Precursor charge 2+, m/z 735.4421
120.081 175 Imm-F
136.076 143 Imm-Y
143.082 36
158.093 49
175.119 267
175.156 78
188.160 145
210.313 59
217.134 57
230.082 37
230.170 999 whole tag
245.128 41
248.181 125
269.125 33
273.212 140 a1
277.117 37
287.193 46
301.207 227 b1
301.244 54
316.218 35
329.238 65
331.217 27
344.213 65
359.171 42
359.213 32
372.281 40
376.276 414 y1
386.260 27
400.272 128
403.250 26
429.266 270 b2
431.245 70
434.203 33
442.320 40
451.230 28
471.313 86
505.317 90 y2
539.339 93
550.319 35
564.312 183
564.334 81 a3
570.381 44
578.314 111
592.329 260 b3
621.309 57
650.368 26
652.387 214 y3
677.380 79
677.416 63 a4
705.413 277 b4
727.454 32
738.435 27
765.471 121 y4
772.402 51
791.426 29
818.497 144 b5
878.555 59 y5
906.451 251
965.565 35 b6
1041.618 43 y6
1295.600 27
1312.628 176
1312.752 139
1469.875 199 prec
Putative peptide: [+229.1629]-AQYLIFEK[+229.1629], 99%
Modified residues: a TMT 6/10/11-plex tag on the N-terminus and a TMT 6/10/11-plex tag on K8; Formula: C65[13C]8H114N12[15N]2O17; Monoisotopic mass: 1468.8695 Da; Precursor mass error: +0.1 ppm; Bonds covered: 7 of 7; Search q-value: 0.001; Residues whose order the peaks leave open: none

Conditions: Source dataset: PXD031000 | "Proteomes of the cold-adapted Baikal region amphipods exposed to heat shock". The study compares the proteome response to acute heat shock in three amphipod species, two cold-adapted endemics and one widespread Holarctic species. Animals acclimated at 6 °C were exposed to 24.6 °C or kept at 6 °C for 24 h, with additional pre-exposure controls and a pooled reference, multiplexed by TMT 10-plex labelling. Sample details: organism: Eulimnogammarus verrucosus; material: whole body; mixed conditions: heat shock (24.6 °C, 24 h), control 6 °C before and after exposition, pooled reference. The protein sample was treated with trypsin for digestion. Spectra were acquired on Q Exactive. These are deconvoluted peaks, so an ion of higher charge, the precursor included, can appear at its 1+ m/z.